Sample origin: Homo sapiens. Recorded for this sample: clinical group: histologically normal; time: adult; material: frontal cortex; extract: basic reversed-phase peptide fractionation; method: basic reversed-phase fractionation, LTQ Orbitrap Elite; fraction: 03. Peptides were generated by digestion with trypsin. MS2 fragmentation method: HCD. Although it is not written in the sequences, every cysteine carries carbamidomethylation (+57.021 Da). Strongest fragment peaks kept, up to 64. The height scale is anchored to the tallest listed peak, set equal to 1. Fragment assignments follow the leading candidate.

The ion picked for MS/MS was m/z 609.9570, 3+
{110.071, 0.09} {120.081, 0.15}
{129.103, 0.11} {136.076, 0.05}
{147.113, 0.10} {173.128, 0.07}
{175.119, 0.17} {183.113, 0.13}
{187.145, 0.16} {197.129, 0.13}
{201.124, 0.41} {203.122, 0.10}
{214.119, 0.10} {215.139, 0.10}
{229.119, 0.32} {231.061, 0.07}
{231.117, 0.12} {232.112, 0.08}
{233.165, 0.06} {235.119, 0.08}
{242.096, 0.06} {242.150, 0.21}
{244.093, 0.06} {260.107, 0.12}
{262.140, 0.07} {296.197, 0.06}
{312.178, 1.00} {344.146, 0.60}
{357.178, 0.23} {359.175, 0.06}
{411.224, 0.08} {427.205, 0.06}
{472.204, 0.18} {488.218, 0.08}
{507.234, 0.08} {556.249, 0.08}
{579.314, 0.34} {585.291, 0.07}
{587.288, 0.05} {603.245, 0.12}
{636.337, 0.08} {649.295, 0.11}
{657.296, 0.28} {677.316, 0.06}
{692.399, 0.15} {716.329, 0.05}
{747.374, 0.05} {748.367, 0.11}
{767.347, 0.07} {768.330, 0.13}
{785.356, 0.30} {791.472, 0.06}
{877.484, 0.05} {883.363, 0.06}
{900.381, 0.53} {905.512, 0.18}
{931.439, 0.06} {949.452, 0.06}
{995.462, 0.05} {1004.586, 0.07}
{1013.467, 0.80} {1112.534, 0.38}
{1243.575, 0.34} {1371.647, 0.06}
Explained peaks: 110.071 Imm-H, 175.119 y1+, 201.124 a2+, 203.122 int MV-CO, 229.119 b2+, 231.061 int DD, 231.117 int MV, 232.112 int QM-CO, 242.150 int LQ, 244.093 int N(deam)Q, 260.107 int QM, 312.178 y2+, 344.146 b3+, 357.178 int DLQ, 359.175 int QMV, 427.205 y3+, 472.204 int DDLQ, 488.218 int DLQM, 507.234 y8++, 556.249 y4+, 585.291 b5+, 657.296 y5+, 677.316 y11-H2O++, 716.329 b6+, 767.347 y6-H2O+, 768.330 y6-NH3+, 785.356 y6+, 883.363 y7-NH3+, 900.381 y7+, 995.462 y8-H2O+, 1013.467 y8+, 1112.534 y9+, 1243.575 y10+
Putative peptide: IDDLQMVLN(deam)QTEDHR
How sure: very high, 99%
Molecular formula: C75H122N22O29S
Theoretical neutral mass: 1826.8469 Da
Precursor error: +1.3 ppm
Bond coverage: 12 of 14
Species: Homo sapiens
Observed mass: 1826.849 Da
Order taken from the database: I1-D2, L4-Q5